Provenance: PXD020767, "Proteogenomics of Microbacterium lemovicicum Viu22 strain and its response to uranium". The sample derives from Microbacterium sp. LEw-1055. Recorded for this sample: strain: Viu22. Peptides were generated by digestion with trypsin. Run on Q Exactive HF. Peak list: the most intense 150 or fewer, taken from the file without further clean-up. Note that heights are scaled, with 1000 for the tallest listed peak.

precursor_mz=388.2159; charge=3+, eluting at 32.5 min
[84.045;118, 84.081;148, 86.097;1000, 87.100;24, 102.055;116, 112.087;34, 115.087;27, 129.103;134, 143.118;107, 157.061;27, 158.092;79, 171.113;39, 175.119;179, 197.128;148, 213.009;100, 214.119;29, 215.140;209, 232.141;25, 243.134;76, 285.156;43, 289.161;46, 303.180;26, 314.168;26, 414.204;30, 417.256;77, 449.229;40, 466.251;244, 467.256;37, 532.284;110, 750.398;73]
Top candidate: LEAVNAVPHGR, 99%
Elemental formula: C50H83N17O15
Monoisotopic mass: 1161.6255 Da
Precursor error: +0.4 ppm
Explained intensity: 78%
Backbone bonds with an ion: 6 of 10
Precursor neutral mass: 1161.626 Da
Order taken from the database: L1-E2, N5-V7, P8-H9
Assigned peaks: 84.045 (Imm-E-H2O) | 86.097 (Imm-L/I) | 87.100 (Imm-L/I+i) | 102.055 (Imm-E) | 112.087 (Imm-R-NH3) | 143.118 (int. AV-CO) | 158.092 (y1-NH3) | 171.113 (int. AV) | 175.119 (y1) | 197.128 (int. VP) | 214.119 (int. VN) | 215.140 (a2) | 232.141 (y2) | 243.134 (b2) | 285.156 (int. AVN) | 314.168 (b3) | 449.229 (y4-NH3) | 466.251 (y4) | 467.256 (y4+i) | 750.398 (y7)